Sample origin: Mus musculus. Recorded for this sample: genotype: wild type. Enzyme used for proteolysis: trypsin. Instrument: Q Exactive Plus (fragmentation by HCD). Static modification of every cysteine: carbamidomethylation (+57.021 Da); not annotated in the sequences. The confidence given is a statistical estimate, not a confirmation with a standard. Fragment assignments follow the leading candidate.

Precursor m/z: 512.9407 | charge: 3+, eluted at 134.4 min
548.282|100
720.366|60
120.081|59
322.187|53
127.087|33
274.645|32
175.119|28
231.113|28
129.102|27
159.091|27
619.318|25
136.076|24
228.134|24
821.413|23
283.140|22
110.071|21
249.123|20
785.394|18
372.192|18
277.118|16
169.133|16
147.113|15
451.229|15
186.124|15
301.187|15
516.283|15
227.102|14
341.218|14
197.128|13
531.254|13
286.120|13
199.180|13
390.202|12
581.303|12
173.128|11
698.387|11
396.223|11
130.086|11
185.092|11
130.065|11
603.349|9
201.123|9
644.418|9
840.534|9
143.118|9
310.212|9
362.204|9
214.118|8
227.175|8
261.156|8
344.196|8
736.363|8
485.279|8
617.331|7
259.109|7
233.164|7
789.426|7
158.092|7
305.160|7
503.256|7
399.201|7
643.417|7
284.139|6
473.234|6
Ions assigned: 120.081 (Imm-F); 158.092 (y1-NH3); 173.128 (int VT-CO); 175.119 (y1); 186.124 (int NV-CO); 199.180 (int LL-CO); 201.123 (int VT); 214.118 (int NV); 227.102 (int PE); 227.175 (int LL); 228.134 (int LN); 249.123 (a2); 259.109 (b2-H2O); 274.645 (y4²⁺); 277.118 (b2); 305.160 (y2-NH3); 322.187 (y2); 341.218 (int LLN); 362.204 (a3); 372.192 (b3-H2O); 390.202 (b3); 451.229 (y3); 485.279 (b4-H2O); 531.254 (y4-NH3); 548.282 (y4); 617.331 (b5); 619.318 (y5); 698.387 (b6-H2O); 720.366 (y6); 821.413 (y7)
Best candidate: EFLLNVTTAPEFR 99%
Molecular formula: C71H109N17O21
Monoisotopic mass: 1535.7984 Da
Error: +1.2 ppm
Explained intensity: 58%
Bond coverage: 10 of 12
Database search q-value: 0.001
Organism: Mus musculus
Peptide ends: one end was not made by the enzyme